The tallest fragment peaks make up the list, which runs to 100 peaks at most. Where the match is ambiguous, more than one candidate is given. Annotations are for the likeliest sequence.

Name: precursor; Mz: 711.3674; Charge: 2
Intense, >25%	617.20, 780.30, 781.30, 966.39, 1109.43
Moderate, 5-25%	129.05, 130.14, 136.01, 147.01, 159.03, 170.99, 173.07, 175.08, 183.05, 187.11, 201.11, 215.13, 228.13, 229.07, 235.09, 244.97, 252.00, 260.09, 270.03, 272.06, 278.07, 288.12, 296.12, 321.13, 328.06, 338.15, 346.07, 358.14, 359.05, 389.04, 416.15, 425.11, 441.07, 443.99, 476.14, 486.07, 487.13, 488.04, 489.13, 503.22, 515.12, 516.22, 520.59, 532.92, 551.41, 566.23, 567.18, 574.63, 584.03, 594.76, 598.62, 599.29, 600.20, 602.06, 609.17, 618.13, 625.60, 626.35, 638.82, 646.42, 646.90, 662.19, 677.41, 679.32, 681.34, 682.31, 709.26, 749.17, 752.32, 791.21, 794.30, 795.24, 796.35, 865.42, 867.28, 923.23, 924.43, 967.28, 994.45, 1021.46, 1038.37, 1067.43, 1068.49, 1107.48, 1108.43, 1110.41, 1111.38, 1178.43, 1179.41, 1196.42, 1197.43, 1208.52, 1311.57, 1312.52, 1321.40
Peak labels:
ion	m/z
y1	175.08
y2	338.15
y4	566.23
y5	679.32
y6	794.30
y9	1108.43
b2	215.13
y2-NH3	321.13
b3-H2O	296.12
b10-NH3	1067.43
a2	187.11
immonium Y	136.01
b10-NH3 13C	1068.49
Likeliest peptide: LTVADQDLEVYR (confidence 90%)
Calculated monoisotopic mass: 1420.7198 Da
Precursor mass error: +0.3 ppm
Matched intensity: 13%
Bond coverage: 7 of 11
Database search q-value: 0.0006
From protein: Alpha/beta hydrolase fold (Tery_1797, Q114L8)
Protein's organism: Trichodesmium erythraeum
Residues the ladder does not order: L1-T2, A4-Q6, E9-V10

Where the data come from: Organism(s): Trichodesmium erythraeum IMS101. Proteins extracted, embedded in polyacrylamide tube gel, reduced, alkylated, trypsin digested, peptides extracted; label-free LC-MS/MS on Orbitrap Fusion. Recorded for this sample: strain: IMS101. For digestion, trypsin was used. The experiment used Orbitrap Fusion as its mass spectrometer. The fragment scans are low resolution (about ±0.5 m/z).